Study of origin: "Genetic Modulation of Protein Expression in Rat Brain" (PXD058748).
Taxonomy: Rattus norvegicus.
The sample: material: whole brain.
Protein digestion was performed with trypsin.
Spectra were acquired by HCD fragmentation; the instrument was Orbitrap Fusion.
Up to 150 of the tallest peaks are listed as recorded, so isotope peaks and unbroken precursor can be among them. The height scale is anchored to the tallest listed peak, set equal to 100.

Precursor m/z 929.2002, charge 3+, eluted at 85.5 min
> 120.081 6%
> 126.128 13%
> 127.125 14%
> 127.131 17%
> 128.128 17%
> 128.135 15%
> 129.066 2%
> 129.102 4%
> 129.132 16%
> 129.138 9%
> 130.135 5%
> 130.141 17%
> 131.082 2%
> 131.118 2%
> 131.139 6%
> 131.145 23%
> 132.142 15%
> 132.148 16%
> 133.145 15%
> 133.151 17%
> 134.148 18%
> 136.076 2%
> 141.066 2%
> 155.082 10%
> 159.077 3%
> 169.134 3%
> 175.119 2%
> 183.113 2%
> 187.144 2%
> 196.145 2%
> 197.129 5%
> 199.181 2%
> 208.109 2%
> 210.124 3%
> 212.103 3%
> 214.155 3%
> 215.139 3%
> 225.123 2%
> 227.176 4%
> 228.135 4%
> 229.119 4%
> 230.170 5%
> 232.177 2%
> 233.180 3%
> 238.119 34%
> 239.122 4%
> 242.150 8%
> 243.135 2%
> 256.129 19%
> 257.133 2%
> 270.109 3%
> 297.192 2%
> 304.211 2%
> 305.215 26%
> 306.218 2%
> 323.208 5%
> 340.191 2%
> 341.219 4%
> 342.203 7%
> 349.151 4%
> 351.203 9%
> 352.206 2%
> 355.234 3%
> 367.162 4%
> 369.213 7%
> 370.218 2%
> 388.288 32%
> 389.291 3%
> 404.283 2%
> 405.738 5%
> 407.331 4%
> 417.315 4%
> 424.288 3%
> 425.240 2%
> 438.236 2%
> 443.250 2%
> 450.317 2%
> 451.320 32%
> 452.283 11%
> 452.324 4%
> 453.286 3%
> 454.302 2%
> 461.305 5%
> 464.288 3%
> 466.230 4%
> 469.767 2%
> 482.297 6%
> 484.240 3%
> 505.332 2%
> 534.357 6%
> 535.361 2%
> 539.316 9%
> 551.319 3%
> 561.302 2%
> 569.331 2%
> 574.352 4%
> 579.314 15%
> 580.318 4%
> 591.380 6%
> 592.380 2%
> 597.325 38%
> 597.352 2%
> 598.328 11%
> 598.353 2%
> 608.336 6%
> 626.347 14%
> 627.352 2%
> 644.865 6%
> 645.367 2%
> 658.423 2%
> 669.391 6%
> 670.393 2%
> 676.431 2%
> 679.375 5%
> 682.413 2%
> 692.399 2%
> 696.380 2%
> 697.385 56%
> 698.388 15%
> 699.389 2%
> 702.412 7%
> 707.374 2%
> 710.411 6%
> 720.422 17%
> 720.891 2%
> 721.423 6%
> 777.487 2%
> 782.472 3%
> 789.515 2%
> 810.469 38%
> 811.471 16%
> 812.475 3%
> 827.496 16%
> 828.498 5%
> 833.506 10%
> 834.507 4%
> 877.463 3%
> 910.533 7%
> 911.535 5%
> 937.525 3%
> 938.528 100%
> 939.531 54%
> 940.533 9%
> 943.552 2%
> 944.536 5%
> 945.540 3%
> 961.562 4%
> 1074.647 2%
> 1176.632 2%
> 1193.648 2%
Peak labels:
  451.320 y1+
  598.353 y2+
  452.283 b1+
  539.316 b2+
  626.347 b3+
  697.385 b4+
  810.469 b5+
  938.528 b6+
  1193.648 b9+
  534.357 y2-CH4SO+
  591.380 y3-CH4SO+
  720.422 y4-CH4SO+
  833.506 y5-CH4SO+
  961.562 y6-CH4SO+
  1074.647 y7-CH4SO+
  608.336 b3-H2O+
  679.375 b4-H2O+
  1176.632 b9-NH3+
  424.288 a1+
  669.391 a4+
  782.472 a5+
  910.533 a6+
  238.119 internal-PGT-H2O
  256.129 internal-PGT
  342.203 internal-LLD
  355.234 internal-LLQ
  369.213 internal-PGTL
  443.250 internal-TLLD
  482.297 internal-PGTLL
  597.325 internal-PGTLLD
  120.081 imm. F
  305.215 whole tag
  126.128 tag reporter
  127.125 tag reporter
  127.131 tag reporter
  128.128 tag reporter
  128.135 tag reporter
  129.132 tag reporter
  129.138 tag reporter
  130.135 tag reporter
  130.141 tag reporter
  131.139 tag reporter
  131.145 tag reporter
  132.142 tag reporter
  132.148 tag reporter
  133.145 tag reporter
  133.151 tag reporter
  134.148 tag reporter
  239.122 internal-PGT-H2O iso1
  257.133 internal-PGT iso1
  306.218 whole tag iso1
  370.218 internal-PGTL iso1
  452.324 y1+ iso1
  453.286 b1+ iso1
  535.361 y2-CH4SO+ iso1
  592.380 y3-CH4SO+ iso1
  598.328 internal-PGTLLD iso1
  627.352 b3+ iso1
  670.393 a4+ iso1
  698.388 b4+ iso1
  699.389 b4+ iso2
  721.423 y4-CH4SO+ iso1
  811.471 b5+ iso1
  812.475 b5+ iso2
  834.507 y5-CH4SO+ iso1
  911.535 a6+ iso1
  939.531 b6+ iso1
  940.533 b6+ iso2
Possible peptides:
1. [TMTpro]-FSSALQPGTLLDLLQIEGM[Oxidation]K[TMTpro] (fairly confident)
Molecular formula: C113[13C]14H211N25[15N]4O37S
Calculated mass: 2784.5592 Da
Precursor error: +7.0 ppm
Share of listed intensity explained: 74%
Cleavages seen: 9 of 19
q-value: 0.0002
Organism: Rattus norvegicus
Residues whose order the peaks leave open: P7-T9, L10-G18